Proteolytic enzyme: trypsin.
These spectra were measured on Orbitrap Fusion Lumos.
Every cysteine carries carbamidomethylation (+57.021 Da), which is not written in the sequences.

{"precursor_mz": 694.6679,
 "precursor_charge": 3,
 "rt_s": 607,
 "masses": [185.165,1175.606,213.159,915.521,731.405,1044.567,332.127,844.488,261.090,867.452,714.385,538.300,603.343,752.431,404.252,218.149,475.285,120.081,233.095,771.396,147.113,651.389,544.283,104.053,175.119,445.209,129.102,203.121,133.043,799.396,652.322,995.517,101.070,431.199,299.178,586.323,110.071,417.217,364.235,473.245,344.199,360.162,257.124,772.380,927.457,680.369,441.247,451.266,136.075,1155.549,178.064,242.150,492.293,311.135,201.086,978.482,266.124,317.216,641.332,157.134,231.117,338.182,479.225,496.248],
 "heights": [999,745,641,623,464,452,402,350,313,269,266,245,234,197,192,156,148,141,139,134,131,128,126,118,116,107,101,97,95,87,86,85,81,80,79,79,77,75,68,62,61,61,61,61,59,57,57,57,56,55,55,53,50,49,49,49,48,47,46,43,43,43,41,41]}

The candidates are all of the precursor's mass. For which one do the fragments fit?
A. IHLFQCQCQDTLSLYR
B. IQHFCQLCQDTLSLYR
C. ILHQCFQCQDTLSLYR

Candidate C: ILHQCFQCQDTLSLYR. Looking at matched b and y ions, we get 12 for A, 11 for B and 14 for C.

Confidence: confident
Explained peaks: immonium Q 101.070; immonium H 110.071; immonium F 120.081; immonium C(cam) 133.043; immonium Y 136.075; y(1) 175.119; y(2) 338.182; b(3) 364.235; y(3) 451.266; b(4) 492.293; y(4) 538.300; y(5) 651.389; b(5) 652.322; y(6) 752.431; a(6) 771.396; b(6) 799.396; y(7) 867.452; b(7) 927.457; y(8)-NH3 978.482; y(8) 995.517; y(9) 1155.549